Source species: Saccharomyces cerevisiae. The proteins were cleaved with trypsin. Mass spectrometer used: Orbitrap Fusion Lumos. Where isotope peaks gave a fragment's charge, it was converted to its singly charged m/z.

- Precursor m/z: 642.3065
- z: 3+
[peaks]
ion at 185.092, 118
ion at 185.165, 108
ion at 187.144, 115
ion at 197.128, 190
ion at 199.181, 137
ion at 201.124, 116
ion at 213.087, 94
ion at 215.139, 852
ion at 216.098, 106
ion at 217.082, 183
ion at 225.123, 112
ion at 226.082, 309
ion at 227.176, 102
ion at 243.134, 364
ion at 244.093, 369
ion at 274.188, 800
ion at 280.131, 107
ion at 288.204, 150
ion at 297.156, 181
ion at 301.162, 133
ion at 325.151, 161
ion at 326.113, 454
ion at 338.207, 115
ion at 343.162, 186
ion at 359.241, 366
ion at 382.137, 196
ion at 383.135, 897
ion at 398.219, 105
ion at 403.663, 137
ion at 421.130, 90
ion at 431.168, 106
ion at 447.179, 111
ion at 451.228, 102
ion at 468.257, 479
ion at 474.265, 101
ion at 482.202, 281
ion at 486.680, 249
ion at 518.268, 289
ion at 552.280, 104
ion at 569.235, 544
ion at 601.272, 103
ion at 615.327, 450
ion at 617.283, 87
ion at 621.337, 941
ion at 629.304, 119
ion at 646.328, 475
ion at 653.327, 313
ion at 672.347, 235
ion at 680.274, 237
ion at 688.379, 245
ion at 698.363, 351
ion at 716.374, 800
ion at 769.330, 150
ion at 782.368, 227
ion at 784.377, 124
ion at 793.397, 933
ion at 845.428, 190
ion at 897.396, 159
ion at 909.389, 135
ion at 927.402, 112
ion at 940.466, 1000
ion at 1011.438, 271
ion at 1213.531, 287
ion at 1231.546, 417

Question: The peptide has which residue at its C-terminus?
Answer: It is arginine (R).

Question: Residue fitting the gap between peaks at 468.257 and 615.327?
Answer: The match is phenylalanine (F): gap 147.070, residue mass 147.068.

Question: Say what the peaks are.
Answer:
y2+: 274.188
b4-NH3+: 451.228
b4+: 468.257
y4+: 552.280
b5+: 615.327
y5+: 653.327
a6+: 688.379
b6-H2O+: 698.363
b6+: 716.374
y6+: 782.368
y7+: 897.396
y8+: 1011.438

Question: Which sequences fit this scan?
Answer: RPVDFTPTNDETYDVR
Estimated confidence: firm

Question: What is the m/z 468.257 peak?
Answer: The signal at m/z 468.257 is annotated b4+: the first 4 residues (RPVD), charge 1+.

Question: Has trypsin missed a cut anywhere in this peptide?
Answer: The peptide contains none.